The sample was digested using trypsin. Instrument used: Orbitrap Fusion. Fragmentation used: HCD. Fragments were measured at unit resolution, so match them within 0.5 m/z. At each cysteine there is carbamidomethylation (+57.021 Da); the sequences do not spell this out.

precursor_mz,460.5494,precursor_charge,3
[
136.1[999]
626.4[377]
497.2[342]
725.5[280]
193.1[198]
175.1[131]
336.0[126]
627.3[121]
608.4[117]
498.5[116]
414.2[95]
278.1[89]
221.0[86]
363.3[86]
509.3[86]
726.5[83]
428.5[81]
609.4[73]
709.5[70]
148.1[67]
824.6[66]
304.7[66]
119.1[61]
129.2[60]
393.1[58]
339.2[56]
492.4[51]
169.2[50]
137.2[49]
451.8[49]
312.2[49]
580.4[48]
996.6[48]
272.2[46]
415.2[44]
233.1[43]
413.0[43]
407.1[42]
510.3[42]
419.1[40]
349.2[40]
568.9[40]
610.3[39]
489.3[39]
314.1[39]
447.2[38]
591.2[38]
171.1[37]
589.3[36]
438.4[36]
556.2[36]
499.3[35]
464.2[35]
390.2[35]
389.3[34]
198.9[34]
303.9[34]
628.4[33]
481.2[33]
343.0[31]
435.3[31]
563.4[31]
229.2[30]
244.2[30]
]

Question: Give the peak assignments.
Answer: 175.1 y1 | 312.2 y2 | 497.2 y4 | 626.4 y5 | 725.5 y6 | 363.3 y6 2+ | 996.6 y9 | 498.5 y9 2+ | 580.4 y10 2+ | 221.0 b2 | 556.2 b5 | 193.1 a2 | 608.4 y5-H2O or y11 2+ | 136.1 immonium Y | 627.3 y5 13C | 726.5 y6 13C

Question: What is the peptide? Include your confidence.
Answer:
1. YGYGDVVEGQHR (almost certain, 99%)

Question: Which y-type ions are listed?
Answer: y1, y2, y4, y5, y6, y9 and y10.